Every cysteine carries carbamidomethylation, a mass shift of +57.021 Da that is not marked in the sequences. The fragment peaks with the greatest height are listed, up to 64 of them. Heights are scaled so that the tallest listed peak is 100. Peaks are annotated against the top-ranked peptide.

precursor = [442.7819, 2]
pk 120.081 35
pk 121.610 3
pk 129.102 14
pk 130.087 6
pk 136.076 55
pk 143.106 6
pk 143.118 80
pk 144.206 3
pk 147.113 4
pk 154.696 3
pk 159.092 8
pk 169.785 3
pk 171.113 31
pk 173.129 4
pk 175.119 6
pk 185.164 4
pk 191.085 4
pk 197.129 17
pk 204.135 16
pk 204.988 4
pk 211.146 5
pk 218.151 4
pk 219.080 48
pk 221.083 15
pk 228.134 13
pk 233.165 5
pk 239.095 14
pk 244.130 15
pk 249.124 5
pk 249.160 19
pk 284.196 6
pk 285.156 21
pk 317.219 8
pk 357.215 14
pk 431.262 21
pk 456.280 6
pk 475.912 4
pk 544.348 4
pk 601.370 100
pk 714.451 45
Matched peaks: 147.113 = y1, 204.135 = y2, 317.219 = y3, 431.262 = y4, 544.348 = y5, 601.370 = y6, 714.451 = y7, 171.113 = b2, 284.196 = b3, 129.102 = y1-H2O, 130.087 = y1-NH3, 143.118 = a2, 228.134 = int IN, 285.156 = int GIN
Candidates:
* GLLGINLGK (99%)
Modified residues: none; Formula: C40H73N11O11; Calculated mass: 883.5491 Da; Precursor error: +0.2 ppm; Share of listed intensity explained: 55%; Bonds covered: 7 of 8; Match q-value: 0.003; Neutral mass: 883.549 Da; Stretches of unproven order: G1-L2

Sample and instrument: Species in the dataset: Spodoptera frugiperda and Trichoplusia ni. Sample details: strain: High Five; material: cells; extract: tryptic peptides, high pH reversed-phase prefractionated; method: MaxQuant Andromeda peak list, HCD FTMS. Proteolytic enzyme: trypsin. Processing: isotope clusters collapsed and converted to charge 1; other peaks left as measured.